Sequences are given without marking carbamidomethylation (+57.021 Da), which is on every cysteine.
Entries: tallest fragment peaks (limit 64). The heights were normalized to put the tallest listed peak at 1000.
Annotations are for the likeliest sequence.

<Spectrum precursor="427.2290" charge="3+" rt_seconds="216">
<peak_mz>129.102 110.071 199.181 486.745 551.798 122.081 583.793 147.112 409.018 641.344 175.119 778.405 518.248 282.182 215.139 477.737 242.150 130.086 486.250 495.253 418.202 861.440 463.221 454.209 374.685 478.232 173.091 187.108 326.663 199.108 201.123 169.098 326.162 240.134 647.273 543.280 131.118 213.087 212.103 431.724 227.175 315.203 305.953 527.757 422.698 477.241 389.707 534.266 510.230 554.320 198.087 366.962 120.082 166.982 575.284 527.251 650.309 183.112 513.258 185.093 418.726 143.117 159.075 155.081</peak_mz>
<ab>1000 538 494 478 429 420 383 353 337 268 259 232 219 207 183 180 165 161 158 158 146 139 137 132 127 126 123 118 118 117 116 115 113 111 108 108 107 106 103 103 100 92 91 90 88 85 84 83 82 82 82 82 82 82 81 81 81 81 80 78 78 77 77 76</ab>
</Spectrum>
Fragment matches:
| m/z | ion |
|---|---|
| 147.112 | y1 +K |
| 554.320 | y4 +NHR |
| 641.344 | y5 +S |
| 778.405 | y6 +H |
| 389.707 | y6^2 |
| 463.221 | y7^2 +M[+15.9949] |
| 527.251 | y8^2 +Q |
| 583.793 | y9^2 +L |
| 227.175 | b2 +IL |
| 129.102 | y1-18 |
| 130.086 | y1-17 |
| 861.440 | y7-64 |
| 495.253 | y8-64^2 |
| 518.248 | y8-18^2 |
| 551.798 | y9-64^2 |
| 575.284 | y9-17^2 |
| 199.181 | a2 |
| 110.071 | imm H |
| 527.757 | y8^2 M+1 |
Potential peptides: {"ILQM[+15.9949]HSNHRK": "very strong, 99%"}
Mods: oxidation on M4; Chemical formula: C53H90N20O15S; Calculated mass: 1278.6615 Da; Precursor error: +2.8 ppm; Cleavages seen: 7 of 9; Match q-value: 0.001

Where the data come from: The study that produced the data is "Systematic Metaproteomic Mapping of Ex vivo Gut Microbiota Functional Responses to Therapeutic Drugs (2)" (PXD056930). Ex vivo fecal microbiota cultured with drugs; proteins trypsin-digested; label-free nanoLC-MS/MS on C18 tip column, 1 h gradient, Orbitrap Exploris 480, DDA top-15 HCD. The sample: organism: human gut metagenome; material: feces (ex vivo cultured gut microbiota). The digest was prepared with trypsin. Instrument = Orbitrap Exploris 480; fragmentation = HCD.